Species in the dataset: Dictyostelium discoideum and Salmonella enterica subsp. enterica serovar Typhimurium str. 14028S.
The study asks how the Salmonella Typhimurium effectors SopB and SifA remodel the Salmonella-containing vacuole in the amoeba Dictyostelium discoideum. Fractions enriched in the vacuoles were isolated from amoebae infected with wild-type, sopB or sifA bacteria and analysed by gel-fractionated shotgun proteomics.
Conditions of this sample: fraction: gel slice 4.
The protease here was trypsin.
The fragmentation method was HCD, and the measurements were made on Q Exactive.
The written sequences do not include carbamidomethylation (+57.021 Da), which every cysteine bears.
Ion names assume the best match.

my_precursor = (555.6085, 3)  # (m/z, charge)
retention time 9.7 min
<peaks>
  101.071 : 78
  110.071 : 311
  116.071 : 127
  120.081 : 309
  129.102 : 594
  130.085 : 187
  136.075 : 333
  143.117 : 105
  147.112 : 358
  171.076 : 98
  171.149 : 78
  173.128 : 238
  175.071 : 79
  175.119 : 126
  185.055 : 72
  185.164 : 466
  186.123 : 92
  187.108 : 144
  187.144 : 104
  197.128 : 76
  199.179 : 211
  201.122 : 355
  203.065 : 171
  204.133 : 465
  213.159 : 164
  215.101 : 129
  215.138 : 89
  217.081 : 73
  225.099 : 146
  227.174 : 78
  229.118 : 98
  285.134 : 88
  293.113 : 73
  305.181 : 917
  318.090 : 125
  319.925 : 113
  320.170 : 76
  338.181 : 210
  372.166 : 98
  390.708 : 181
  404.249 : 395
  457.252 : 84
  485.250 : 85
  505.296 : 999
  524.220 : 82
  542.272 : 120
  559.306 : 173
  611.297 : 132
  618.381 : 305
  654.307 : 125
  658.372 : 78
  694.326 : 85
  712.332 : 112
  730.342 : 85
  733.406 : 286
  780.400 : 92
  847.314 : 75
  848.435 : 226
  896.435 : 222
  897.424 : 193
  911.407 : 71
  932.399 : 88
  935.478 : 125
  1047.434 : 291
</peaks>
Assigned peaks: 147.112 = y1+, 204.133 = y2+, 305.181 = y3+, 404.249 = y4+, 505.296 = y5+, 618.381 = y6+, 733.406 = y7+, 848.435 = y8+, 201.122 = b2+, 338.181 = b3+, 485.250 = b4+, 542.272 = b5+, 730.342 = b7+, 932.399 = b9+, 1047.434 = b10+, 524.220 = b10++, 129.102 = y1-H2O+, 130.085 = y1-NH3+, 186.123 = y2-H2O+, 187.108 = y2-NH3+, 320.170 = b3-H2O+, 611.297 = b6-H2O+, 712.332 = b7-H2O+, 173.128 = a2+, 457.252 = a4+, 175.071 = internal SD-CO, 185.055 = internal SD-H2O, 187.144 = internal LT-CO, 197.128 = internal LT-H2O, 203.065 = internal SD, 215.138 = internal LT, 225.099 = internal SH, 229.118 = internal DL, 285.134 = internal HF, 318.090 = internal SDD, 372.166 = internal SHF, 110.071 = H immonium, 120.081 = F immonium
Call: ISHFGSTSDDLTVTGK (99%)
PTMs: none
Chemical formula: C71H113N19O27
Share of listed intensity explained: 70%
Bonds covered: 13 of 15
Protein's organism: Dictyostelium discoideum
Neutral mass: 1663.804 Da
Order taken from the database: I1-S2, S6-T7